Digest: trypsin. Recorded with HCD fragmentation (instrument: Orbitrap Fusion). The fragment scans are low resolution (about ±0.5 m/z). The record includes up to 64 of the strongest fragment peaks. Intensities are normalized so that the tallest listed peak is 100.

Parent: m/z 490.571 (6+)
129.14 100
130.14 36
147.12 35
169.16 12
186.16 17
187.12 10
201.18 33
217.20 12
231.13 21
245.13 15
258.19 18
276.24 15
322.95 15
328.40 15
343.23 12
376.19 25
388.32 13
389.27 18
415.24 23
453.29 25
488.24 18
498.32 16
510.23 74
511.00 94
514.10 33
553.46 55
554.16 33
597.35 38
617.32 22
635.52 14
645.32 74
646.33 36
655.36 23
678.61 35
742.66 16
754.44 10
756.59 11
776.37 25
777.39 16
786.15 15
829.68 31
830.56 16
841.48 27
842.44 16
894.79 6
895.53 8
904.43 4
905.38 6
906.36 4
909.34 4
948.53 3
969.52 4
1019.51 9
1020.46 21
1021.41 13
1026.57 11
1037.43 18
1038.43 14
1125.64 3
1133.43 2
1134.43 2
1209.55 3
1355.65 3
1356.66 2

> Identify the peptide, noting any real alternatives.
QFRTEMEDLMSSKDDVGKSVHELEK
P(correct): 99%
Other candidates: n/a

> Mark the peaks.
129.14,y1-H2O
147.12,y1
258.19,b2-H2O or y2-H2O
276.24,y2 or b2
328.40,y5++
389.27,y3
415.24,b3-NH3
514.10,y9++
553.46,y15+++
597.35,y16+++
645.32,b5-NH3
646.33,b5-NH3 isotope
655.36,y5
678.61,y12++
742.66,y13++
754.44,y6
776.37,b6-NH3
777.39,b6-NH3 isotope
786.15,y14++
829.68,y15++
841.48,y7
842.44,y7 isotope
894.79,y16++
904.43,b7-H2O
905.38,b7-NH3
906.36,b7-NH3 isotope
969.52,y8
1019.51,b8-H2O
1020.46,b8-NH3
1021.41,b8-NH3 isotope
1026.57,y9
1037.43,b8
1038.43,b8 isotope
1125.64,y10
1355.65,y12
1356.66,y12 isotope

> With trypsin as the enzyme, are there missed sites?
It contains 3, located after R3, K13 and K18.

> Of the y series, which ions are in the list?
y1, y3, y5, y6, y7, y8, y9, y10, y12, y13, y14, y15 and y16.

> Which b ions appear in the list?
b8.

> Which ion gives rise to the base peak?
Peak at m/z 129.14, assigned y1-H2O: the last residue (K), charge 1+ after loss of water.